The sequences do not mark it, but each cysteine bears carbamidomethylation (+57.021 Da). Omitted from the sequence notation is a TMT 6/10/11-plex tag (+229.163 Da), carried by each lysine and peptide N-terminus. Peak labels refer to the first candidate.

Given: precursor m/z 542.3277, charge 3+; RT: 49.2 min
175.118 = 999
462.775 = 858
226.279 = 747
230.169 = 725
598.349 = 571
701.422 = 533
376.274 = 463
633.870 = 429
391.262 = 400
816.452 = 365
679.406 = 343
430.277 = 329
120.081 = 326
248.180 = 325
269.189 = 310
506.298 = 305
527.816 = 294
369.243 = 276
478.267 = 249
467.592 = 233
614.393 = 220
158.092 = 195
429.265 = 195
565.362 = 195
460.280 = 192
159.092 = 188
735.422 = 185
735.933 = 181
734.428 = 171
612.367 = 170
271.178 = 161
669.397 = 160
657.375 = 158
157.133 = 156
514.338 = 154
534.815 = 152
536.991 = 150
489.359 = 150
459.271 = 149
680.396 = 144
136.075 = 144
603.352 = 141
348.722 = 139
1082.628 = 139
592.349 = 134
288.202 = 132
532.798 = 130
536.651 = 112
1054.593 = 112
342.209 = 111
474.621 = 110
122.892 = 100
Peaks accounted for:
m/z 175.118: y1
m/z 288.202: y2
m/z 430.277: y4
m/z 614.393: y6
m/z 701.422: y7
m/z 816.452: y8
m/z 348.722: b4^2
m/z 462.775: b6^2
m/z 506.298: b7^2
m/z 1082.628: b8
m/z 598.349: b9^2
m/z 633.870: b10^2
m/z 669.397: b11^2
m/z 158.092: y1-NH3
m/z 271.178: y2-NH3
m/z 342.209: y3-NH3
m/z 565.362: b3-NH3
m/z 679.406: b4-NH3
m/z 532.798: b8-H2O^2
m/z 536.651: parent-NH3^3
m/z 230.169: intact tag
m/z 536.991: parent-NH3^3 iso1
Assignment: RPVNLDSALAALR (99%)
Mods: only the fixed ones | Chemical formula: C68[13C]4H126N21[15N]O20 | Calculated mass: 1623.9623 Da | Precursor mass error: -0.7 ppm | Backbone bonds with an ion: 9 of 12 | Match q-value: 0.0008 | Measured neutral mass: 1623.961 Da | Stretches of unproven order: R1-N4

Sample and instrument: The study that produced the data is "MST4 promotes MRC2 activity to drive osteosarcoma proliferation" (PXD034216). The biological source of the sample is Homo sapiens. Sample details: strain: SaOS-2; material: osteosarcoma cells; tmt mix: MST4 overexpression and empty vector control, three replicates each. Digestion was done with trypsin. Instrument used: Orbitrap Fusion. Fragmentation used: HCD.